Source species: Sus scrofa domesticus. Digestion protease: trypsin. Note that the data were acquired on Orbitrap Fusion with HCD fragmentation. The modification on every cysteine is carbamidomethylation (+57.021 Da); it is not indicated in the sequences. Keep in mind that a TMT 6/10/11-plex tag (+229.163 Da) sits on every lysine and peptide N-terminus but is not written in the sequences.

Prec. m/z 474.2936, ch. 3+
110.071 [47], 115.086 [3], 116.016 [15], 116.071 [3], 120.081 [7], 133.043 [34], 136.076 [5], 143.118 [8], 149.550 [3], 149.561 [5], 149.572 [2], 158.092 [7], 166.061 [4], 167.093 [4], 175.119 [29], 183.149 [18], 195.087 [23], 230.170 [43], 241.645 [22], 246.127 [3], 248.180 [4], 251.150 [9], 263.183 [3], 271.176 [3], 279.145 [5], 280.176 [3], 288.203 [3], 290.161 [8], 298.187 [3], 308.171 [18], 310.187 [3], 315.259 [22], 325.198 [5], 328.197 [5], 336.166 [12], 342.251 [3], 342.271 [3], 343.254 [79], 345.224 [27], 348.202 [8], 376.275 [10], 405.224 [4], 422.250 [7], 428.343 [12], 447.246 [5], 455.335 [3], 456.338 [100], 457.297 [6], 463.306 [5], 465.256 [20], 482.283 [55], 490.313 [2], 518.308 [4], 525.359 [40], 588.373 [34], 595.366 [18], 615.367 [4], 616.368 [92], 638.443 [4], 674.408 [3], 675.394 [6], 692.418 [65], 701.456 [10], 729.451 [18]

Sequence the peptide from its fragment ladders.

Precursor m/z 474.2936 at 3+ works out to 1419.859 Da neutral mass.

For the y series, read from the C-terminus and start from water plus a proton (19.018):
y1 175.119: +156.101 = R
y2 288.203: +113.084 = L/I
y3 345.224: +57.021 = G
y4 482.283: +137.059 = H
y5 595.366: +113.083 = L/I
y6 692.418: +97.052 = P
How far from the last y ion to MH+? 728.45 = an unassigned stretch

b ions in order from the N-terminus, measured from a proton (1.007):
b1 343.254: +342.247 = L/I with the terminal +229.16
b2 456.338: +113.084 = L/I
b3 616.368: +160.030 = C(+57.02)
b4 729.451: +113.083 = L/I

Calculated mass 1419.859 Da; matched peptide LLCIPIHGIR. Telling L from I takes more than these masses.

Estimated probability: 99%
Peak labels:
110.07,imm. H
133.04,imm. C(cam)
158.09,y1-NH3
167.09,int. HG-CO
175.12,y1
195.09,int. HG
230.17,tag ion
241.65,y4++
251.15,int. IH
271.18,y2-NH3
288.20,y2
298.19,y5++
308.17,int. IHG
315.26,a1
328.20,y3-NH3
343.25,b1
345.22,y3
348.20,int. PIH
405.22,int. PIHG
428.34,a2
456.34,b2
465.26,y4-NH3
482.28,y4
518.31,int. PIHGI
588.37,a3
595.37,y5
616.37,b3
675.39,y6-NH3
692.42,y6
701.46,a4
729.45,b4